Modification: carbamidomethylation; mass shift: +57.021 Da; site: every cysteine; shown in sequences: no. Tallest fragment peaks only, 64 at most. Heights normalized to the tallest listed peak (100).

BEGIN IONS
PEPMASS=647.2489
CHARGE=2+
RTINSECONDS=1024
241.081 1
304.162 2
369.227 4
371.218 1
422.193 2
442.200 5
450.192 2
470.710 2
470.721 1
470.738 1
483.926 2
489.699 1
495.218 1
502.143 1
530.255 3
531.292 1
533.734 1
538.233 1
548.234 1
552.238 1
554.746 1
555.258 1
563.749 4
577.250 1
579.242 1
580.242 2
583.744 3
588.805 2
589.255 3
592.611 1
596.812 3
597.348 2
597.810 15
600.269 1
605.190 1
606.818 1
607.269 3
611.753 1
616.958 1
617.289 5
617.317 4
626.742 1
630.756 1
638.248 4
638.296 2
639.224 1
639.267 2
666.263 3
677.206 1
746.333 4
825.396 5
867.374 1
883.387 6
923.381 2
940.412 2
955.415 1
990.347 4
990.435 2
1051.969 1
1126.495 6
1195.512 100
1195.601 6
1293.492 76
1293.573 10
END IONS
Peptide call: S(ph)WGHESPEER (near certain, 99%)
Share of listed intensity explained: 40%
Bond coverage: 7 of 9
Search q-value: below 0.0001
Organism: Homo sapiens
Precursor neutral mass: 1292.483 Da
Assigned peaks: {"y2": 304.162, "y7^2": 442.200, "b4-98": 450.192, "y8^2": 470.710, "y4": 530.255, "y9-18^2": 554.746, "y9^2": 563.749, "y5-17": 600.269, "y5": 617.289, "p-18^2": 638.248, "b6-98": 666.263, "b5": 677.206, "y6": 746.333, "y7": 883.387, "y8-17": 923.381, "y8": 940.412, "b8": 990.347, "y9": 1126.495, "p": 1293.492}

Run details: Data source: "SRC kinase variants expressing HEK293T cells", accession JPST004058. Sample from Homo sapiens. The sample: strain: HEK293T; material: cell lysate; extract: TiO2 phosphopeptide enrichment. The sample was digested using trypsin.